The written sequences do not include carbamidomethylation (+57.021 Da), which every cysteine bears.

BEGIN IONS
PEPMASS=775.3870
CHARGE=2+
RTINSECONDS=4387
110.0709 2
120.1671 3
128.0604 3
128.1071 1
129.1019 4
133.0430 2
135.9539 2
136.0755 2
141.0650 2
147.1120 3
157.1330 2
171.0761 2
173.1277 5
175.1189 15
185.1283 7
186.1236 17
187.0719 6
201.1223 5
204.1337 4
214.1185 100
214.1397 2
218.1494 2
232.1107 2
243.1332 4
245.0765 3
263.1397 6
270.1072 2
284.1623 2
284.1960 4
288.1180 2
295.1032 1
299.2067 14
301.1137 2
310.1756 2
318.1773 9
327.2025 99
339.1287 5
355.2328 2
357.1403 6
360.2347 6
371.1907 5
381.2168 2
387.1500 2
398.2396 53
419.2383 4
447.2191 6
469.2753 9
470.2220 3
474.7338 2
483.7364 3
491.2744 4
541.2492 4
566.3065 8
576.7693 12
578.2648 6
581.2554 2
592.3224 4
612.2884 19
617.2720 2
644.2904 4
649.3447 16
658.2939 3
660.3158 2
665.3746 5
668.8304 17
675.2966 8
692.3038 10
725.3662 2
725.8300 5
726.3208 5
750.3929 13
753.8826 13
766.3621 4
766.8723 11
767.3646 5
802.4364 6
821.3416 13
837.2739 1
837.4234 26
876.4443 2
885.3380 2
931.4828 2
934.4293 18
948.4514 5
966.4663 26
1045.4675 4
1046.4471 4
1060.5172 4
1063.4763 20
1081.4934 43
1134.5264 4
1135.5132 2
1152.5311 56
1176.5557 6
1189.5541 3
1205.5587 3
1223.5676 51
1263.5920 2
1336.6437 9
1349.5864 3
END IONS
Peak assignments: 214.1185: b2, 327.2025: b3, 1152.5311: y11, 398.2396: b4, 1223.5676: y12, 1081.4934: y10, 837.4234: y8, 966.4663: y9, 1063.4763: y10-18, 612.2884: y12^2+, 668.8304: y13^2+, 186.1236: a2, 649.3447: y6, 175.1189: y1, 299.2067: a3, 750.3929: y7, 576.7693: y11^2+, 766.8723: precursor-17^2+, 469.2753: b5, 1336.6437: y13, 185.1283: internal-LA, 187.0719: internal-AD, 360.2347: y3, 371.1907: internal-LAAD, 948.4514: y9-18, 491.2744: y4, 541.2492: y10^2+, 592.3224: y5, 1134.5264: y11-18, 483.7364: y9^2+, 245.0765: internal-DE, 1205.5587: y12-18, 725.3662: y14^2+, 474.7338: y9-18^2+, 157.1330: internal-LA-28, 1135.5132: y11-17, 387.1500: internal-AADE, 660.3158: y13-17^2+
Putative peptide: (carb)-GILAADESTGTMGKR
Chance of being right: 90%
Elemental formula: C62H108N20O24S
Monoisotopic mass: 1548.7566 Da
Error: +1.8 ppm
Intensity explained: 73%
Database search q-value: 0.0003
Taxon: Nematostella vectensis
Neutral mass: 1548.759 Da

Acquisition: The sample material stems from Nematostella vectensis. Digestion was done with trypsin. The fragmentation method was HCD, and the measurements were made on Q Exactive.